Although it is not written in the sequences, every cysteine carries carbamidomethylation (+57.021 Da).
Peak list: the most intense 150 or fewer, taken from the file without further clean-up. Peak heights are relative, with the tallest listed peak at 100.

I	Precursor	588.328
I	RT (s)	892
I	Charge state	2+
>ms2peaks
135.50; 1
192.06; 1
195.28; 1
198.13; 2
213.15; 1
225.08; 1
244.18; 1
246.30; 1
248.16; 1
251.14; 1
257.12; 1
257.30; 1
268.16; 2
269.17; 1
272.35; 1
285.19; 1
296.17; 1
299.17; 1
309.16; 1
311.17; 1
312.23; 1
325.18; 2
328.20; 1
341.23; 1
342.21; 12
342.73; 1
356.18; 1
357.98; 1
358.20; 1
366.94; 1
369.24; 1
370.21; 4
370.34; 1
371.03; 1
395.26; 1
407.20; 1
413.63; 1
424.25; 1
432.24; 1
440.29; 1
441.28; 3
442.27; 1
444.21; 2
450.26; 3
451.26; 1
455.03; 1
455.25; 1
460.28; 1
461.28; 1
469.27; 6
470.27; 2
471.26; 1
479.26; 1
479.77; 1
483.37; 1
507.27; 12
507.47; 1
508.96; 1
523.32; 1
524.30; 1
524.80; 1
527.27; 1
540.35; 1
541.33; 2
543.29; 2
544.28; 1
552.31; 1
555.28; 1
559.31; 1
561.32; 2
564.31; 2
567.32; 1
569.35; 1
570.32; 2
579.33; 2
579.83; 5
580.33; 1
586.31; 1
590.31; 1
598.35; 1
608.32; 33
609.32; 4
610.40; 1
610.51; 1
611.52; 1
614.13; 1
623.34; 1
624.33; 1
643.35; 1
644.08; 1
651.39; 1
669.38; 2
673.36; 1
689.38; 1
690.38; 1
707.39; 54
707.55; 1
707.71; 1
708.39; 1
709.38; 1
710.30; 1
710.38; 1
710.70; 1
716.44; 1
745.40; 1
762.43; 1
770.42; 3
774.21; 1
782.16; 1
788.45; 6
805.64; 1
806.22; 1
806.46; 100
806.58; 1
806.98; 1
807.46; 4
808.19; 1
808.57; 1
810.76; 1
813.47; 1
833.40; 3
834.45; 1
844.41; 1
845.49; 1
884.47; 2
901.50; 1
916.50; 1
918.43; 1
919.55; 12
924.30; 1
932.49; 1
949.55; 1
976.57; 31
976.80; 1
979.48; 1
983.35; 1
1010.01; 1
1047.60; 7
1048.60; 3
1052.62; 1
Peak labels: [(248.16, "y(2)"), (342.21, "a(5)"), (369.24, "internal GIVV"), (370.21, "b(5)"), (432.24, "y(4)-H2O"), (441.28, "a(6)"), (450.26, "y(4)"), (451.26, "y(4) 13C"), (460.28, "y(9)(2+)"), (469.27, "b(6)"), (470.27, "b(6) 13C"), (479.77, "y(10)-H2O(2+)"), (507.27, "y(5)"), (524.30, "y(11)(2+)"), (579.33, "precursor-H2O(2+)"), (579.83, "precursor-NH3(2+)"), (580.33, "precursor-NH3(2+) 13C"), (590.31, "y(6)-H2O"), (608.32, "y(6)"), (609.32, "y(6) 13C"), (651.39, "b(8)-H2O"), (669.38, "b(8)"), (689.38, "y(7)-H2O"), (707.39, "y(7)"), (708.39, "y(7) 13C"), (788.45, "y(8)-H2O"), (806.46, "y(8)"), (807.46, "y(8) 13C"), (919.55, "y(9)"), (976.57, "y(10)"), (1047.60, "y(11)"), (1048.60, "y(11) 13C")]
Leading candidate: GAAGIVVTGTTTK
Assignment confidence: near certain, 99%
Share of listed intensity explained: 78%
Cleavages seen: 9 of 12
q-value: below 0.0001
Protein's organism: Periconia digitata
Precursor neutral mass: 1174.641 Da

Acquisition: Source species: Periconia digitata. Cleavage enzyme: trypsin. Data acquired on timsTOF Pro.